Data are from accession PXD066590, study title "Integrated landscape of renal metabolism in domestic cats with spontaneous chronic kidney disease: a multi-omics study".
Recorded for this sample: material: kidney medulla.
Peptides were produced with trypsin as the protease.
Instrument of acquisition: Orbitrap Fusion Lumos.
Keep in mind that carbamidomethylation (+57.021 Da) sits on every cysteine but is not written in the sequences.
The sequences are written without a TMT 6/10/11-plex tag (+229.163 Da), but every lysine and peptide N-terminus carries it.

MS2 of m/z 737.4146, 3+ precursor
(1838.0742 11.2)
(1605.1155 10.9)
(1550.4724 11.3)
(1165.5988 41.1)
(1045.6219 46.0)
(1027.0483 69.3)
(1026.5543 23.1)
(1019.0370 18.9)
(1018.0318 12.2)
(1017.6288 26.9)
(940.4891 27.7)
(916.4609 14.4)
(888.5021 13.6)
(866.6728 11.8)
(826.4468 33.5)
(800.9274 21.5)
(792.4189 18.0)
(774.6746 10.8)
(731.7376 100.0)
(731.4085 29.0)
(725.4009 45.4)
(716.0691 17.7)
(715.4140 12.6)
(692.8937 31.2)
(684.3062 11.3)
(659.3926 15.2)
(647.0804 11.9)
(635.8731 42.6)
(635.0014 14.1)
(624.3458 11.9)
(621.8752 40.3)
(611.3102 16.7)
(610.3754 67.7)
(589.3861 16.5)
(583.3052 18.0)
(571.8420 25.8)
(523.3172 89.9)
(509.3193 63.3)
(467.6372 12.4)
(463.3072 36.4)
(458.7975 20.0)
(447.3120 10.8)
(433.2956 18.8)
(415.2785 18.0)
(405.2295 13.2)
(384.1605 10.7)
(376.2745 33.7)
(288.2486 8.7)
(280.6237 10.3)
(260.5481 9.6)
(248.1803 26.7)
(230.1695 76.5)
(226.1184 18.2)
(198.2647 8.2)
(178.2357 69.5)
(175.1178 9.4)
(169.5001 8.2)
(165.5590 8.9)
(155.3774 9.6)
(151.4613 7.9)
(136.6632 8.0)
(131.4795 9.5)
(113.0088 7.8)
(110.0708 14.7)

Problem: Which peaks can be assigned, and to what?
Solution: 376.2745 [y(1)] | 463.3072 [y(2)] | 610.3754 [y(3)] | 725.4009 [y(4)] | 826.4468 [y(5)] | 940.4891 [y(6)] | 1165.5988 [y(8)] | 583.3052 [y(8)++] | 415.2785 [b(3)++] | 458.7975 [b(4)++] | 1045.6219 [b(5)] | 523.3172 [b(5)++] | 571.8420 [b(6)++] | 635.8731 [b(7)++] | 692.8937 [b(8)++] | 800.9274 [b(10)++] | 792.4189 [b(10)-NH3++] | 1017.6288 [a(5)] | 731.4085 [parent-H2O+++] | 731.7376 [parent-NH3+++] | 226.1184 [internal PQ] | 230.1695 [tag ion]

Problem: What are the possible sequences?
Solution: LKESEPQNTDFSK, firm, 99%

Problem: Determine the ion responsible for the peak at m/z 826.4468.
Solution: The peak at m/z 826.4468 is assigned to y(5), which represents the last 5 residues (TDFSK), charge 1+.

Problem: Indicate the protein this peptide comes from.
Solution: Pleckstrin homology domain containing A5 (PLEKHA5, A0ABI7Y2F1), residues 1138 to 1150.